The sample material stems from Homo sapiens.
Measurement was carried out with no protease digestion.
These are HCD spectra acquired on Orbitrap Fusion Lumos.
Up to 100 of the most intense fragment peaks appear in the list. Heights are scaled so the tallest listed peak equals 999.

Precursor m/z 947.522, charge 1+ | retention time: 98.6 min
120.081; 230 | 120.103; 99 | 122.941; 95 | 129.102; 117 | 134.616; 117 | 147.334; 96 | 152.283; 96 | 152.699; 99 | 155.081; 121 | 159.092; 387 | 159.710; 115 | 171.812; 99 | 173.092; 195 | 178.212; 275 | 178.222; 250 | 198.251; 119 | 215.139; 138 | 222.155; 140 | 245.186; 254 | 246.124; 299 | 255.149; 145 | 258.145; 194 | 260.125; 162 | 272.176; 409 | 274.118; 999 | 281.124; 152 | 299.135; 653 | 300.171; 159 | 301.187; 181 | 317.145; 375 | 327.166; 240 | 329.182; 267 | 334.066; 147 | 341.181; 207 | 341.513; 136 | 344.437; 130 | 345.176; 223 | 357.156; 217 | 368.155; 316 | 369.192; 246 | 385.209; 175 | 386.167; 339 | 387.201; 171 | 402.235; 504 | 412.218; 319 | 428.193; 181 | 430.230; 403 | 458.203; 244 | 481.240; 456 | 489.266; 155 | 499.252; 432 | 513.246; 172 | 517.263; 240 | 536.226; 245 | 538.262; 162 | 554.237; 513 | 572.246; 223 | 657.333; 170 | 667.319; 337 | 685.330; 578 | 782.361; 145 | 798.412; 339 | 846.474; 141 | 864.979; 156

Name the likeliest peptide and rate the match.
{"TASGISWIL": "99%"}

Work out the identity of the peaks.
ion	m/z
b4-H2O+	299.135
b7-H2O+	685.330
a5+	402.235
b6-H2O+	499.252
b5+	430.230
imm W	159.092
b4+	317.145
b8-H2O+	798.412
b5-H2O+	412.218
int(ASGI)	329.182
y2+	245.186
int(ISW-H2O)	369.192
b6+	517.263
int(SGIS)	345.176
b2+	173.092
int(SGI)	258.145
int(ISW)	387.201
b3+	260.125
a6+	489.266
y8+	846.474

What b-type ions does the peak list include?
b2, b3, b4, b5 and b6.

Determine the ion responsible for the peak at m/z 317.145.
m/z 317.145 is b4+: the first 4 residues (TASG), charge 1+.

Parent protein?
Cytochrome P450 4A11 (CYP4A11, Q02928), residues 326 to 334; the same sequence is also encoded elsewhere (other genes: 1).